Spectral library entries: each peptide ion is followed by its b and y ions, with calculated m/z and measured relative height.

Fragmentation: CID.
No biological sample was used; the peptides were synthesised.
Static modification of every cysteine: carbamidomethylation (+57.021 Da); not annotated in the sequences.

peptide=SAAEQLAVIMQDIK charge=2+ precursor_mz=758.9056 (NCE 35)
747.407 100% <y6>
634.323 92% <y5>
917.512 76% <y8>
846.475 59% <y7>
883.488 45% <b9>
503.282 38% <y4>
671.336 37% <b7>
1030.597 33% <y9>
600.299 32% <b6>
770.404 31% <b8>
1370.698 30% <b13>
1014.529 27% <b10>
715.390 26% <y13(2+)>
644.352 21% <y11(2+)>
375.224 20% <y3>
1158.655 16% <y10>
1142.587 15% <b11>
487.215 11% <b5>
679.871 11% <y12(2+)>
1257.614 11% <b12>
359.156 8% <b4>
260.197 7% <y2>
579.831 6% <y10(2+)>
423.741 4% <y7(2+)>
459.260 3% <y8(2+)>
1287.698 2% <y11>
230.114 1% <b3>

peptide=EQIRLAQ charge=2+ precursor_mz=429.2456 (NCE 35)
147.076 100% <y1>
487.299 55% <y4>
218.114 39% <y2>
600.383 24% <y5>
711.415 21% <b6>
331.198 16% <y3>
258.108 8% <b2>
371.193 5% <b3>
640.378 5% <b5>

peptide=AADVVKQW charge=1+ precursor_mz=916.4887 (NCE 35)
712.399 100% <b7>
456.245 44% <b5>
461.251 23% <y3>
357.177 15% <b4>
584.340 12% <b6>
659.388 9% <y5>
560.319 8% <y4>
774.414 6% <y6>
333.156 4% <y2>
258.108 2% <b3>

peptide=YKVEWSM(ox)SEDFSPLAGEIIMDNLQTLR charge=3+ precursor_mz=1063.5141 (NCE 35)
859.463 100% <y7>
990.504 88% <y8>
1043.477 83% <b18(2+)>
1400.646 81% <b24(2+)>
1103.588 69% <y9>
1402.736 64% <y12>
1336.617 63% <b23(2+)>
1100.019 61% <b19(2+)>
842.459 47% <y15(2+)>
517.309 43% <y4>
744.436 43% <y6>
1280.075 41% <b22(2+)>
1507.712 39% <b26(2+)>
893.903 35% <b15(2+)>
389.251 34% <y3>
1418.593 32% <b11>
986.935 31% <b17(2+)>
1242.093 31% <y22(2+)>
1027.455 29% <b8>
1216.672 29% <y10>
1451.170 29% <b25(2+)>
630.393 28% <y5>
1223.053 26% <b21(2+)>
1505.625 24% <b12>
706.356 19% <b5>
1271.525 18% <b10>
1473.773 18% <y13>
793.932 17% <y14(2+)>
922.414 17% <b16(2+)>
959.509 17% <y17(2+)>
1198.577 17% <y21(2+)>
1017.022 16% <y18(2+)>
1165.540 16% <b20(2+)>
1345.714 15% <y11>
858.385 14% <b14(2+)>
1683.910 14% <y15>
1513.236 13% <y26(2+)>
1156.498 12% <b9>
673.361 11% <y11(2+)>
701.872 10% <y12(2+)>
709.800 10% <b11(2+)>
1399.654 9% <y24(2+)>
1602.678 9% <b13>
391.234 8% <b3>
552.298 8% <y9(2+)>
940.423 8% <b7>
1081.544 8% <y19(2+)>
1770.942 8% <y16>
520.277 7% <b4>
1335.133 7% <y23(2+)>
636.266 6% <b10(2+)>
1449.188 6% <y25(2+)>
495.755 5% <y8(2+)>
753.316 5% <b12(2+)>
1715.762 5% <b14>
397.198 4% <b6(2+)>
793.388 4% <b6>
1586.857 4% <y14>
578.753 3% <b9(2+)>
608.840 3% <y10(2+)>
737.390 3% <y13(2+)>
1786.799 3% <b15>
315.700 2% <y5(2+)>
372.722 2% <y6(2+)>
470.715 2% <b7(2+)>
1972.863 2% <b17>
514.231 1% <b8(2+)>

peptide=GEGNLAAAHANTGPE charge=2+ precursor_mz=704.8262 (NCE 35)
938.433 100% <y10>
867.396 82% <y9>
1164.539 61% <b13>
1107.518 51% <b12>
796.358 47% <y8>
245.113 43% <y2>
1006.470 43% <b11>
1165.560 35% <y12>
725.321 29% <y7>
302.135 24% <y3>
403.182 23% <y4>
821.390 19% <b9>
471.220 17% <b5>
631.300 15% <b14(2+)>
892.427 15% <b10>
1051.517 14% <y11>
611.794 13% <y13(2+)>
613.294 13% <b7>
542.257 11% <b6>
588.262 11% <y6>
517.225 7% <y5>
684.331 6% <b8>
526.262 5% <y11(2+)>
358.136 4% <b4>
582.773 4% <b13(2+)>
363.164 3% <y7(2+)>
583.283 3% <y12(2+)>
1222.581 3% <y13>
554.263 2% <b12(2+)>
676.315 2% <y14(2+)>
244.093 1% <b3>
411.199 1% <b9(2+)>
503.739 1% <b11(2+)>

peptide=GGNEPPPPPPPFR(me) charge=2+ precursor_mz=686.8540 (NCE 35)
508.290 100% <y9(2+)>
658.343 25% <y12(2+)>
918.520 13% <y8>
411.237 10% <y7(2+)>
1015.572 7% <y9>
821.467 4% <y7>
455.188 3% <b5>
459.763 3% <y8(2+)>
627.361 3% <y5>
649.294 3% <b7>
358.136 2% <b4>
530.309 2% <y4>
552.241 2% <b6>
572.811 2% <y10(2+)>
724.414 2% <y6>
629.833 1% <y11(2+)>
1184.573 1% <b12>

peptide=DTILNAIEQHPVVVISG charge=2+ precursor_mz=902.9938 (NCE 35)
765.420 100% <b14(2+)>
821.962 68% <b15(2+)>
865.478 42% <b16(2+)>
715.886 34% <b13(2+)>
1430.764 22% <b13>
1529.832 19% <b14>
1064.573 17% <y10>
807.472 11% <y8>
741.414 10% <b7>
628.330 6% <b6>
1135.574 6% <b10>
1177.658 6% <y11>
1331.695 6% <b12>
1362.738 5% <y13>
375.224 4% <y4>
666.351 4% <b12(2+)>
870.457 4% <b8>
998.515 4% <b9>
670.413 3% <y7>
738.414 3% <y14(2+)>
1248.695 3% <y12>
276.155 2% <y3>
330.166 2% <b3>
443.250 2% <b4>
474.292 2% <y5>
557.293 2% <b5>
935.531 2% <y9>

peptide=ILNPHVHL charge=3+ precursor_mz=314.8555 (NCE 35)
415.238 100% <y7(2+)>
358.696 41% <y6(2+)>
253.148 9% <y4(2+)>
406.232 8% <b7(2+)>
602.341 7% <y5>
227.175 6% <b2>
301.674 6% <y5(2+)>
132.102 2% <y1>
368.229 2% <y3>
288.169 1% <b5(2+)>
341.218 1% <b3>

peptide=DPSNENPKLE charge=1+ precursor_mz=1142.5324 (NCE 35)
1027.505 100% <y9>
995.479 14% <b9>
930.453 7% <y8>
657.247 5% <b6>
486.292 4% <y4>
882.395 3% <b8>
600.335 2% <y5>
843.421 2% <y7>

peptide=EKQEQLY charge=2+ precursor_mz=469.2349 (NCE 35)
182.081 100% <y1>
756.389 62% <b6>
295.165 31% <y2>
378.698 15% <b6(2+)>
423.224 12% <y3>
643.305 12% <b5>
680.325 8% <y5>

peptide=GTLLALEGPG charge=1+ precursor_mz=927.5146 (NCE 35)
755.430 100% <b8>
698.408 55% <b7>
569.366 18% <b6>
472.240 8% <y5>
456.282 7% <b5>
543.277 5% <y6>
852.483 5% <b9>
656.361 3% <y7>
769.445 3% <y8>
359.156 1% <y4>